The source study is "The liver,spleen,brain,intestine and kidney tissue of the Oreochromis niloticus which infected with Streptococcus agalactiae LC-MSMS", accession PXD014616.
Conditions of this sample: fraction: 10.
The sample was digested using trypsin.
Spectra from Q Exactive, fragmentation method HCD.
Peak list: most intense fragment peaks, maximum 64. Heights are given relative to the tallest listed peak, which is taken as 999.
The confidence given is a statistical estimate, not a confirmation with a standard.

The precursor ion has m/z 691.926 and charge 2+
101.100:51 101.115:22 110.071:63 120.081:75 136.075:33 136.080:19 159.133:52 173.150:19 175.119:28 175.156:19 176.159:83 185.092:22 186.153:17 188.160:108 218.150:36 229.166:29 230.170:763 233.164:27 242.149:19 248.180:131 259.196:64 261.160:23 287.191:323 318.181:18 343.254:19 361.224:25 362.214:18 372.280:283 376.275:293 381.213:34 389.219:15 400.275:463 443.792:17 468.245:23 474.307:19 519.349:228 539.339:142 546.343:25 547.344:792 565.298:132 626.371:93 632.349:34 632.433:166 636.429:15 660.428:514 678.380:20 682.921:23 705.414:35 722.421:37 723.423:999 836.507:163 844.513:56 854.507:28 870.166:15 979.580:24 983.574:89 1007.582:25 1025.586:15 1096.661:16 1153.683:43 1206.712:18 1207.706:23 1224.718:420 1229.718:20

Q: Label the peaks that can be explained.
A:
imm. F 120.081
imm. Y 136.075
internal PS 185.092
tag ion 230.170
internal LF-CO 233.164
a1 259.196
internal LF 261.160
b1 287.191
y4^2+ 362.214
a2 372.280
y1 376.275
b2 400.275
a3 519.349
y2 539.339
b3 547.344
y3 626.371
a4 632.433
b4 660.428
p-H2O^2+ 682.921
y4-H2O 705.414
y4 723.423
y5 836.507
b6 844.513
a7 979.580
y6 983.574
b7 1007.582
y7 1096.661

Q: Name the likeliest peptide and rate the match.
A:
1) [+229.1629]-GLFLPSYK[+229.1629] - 99%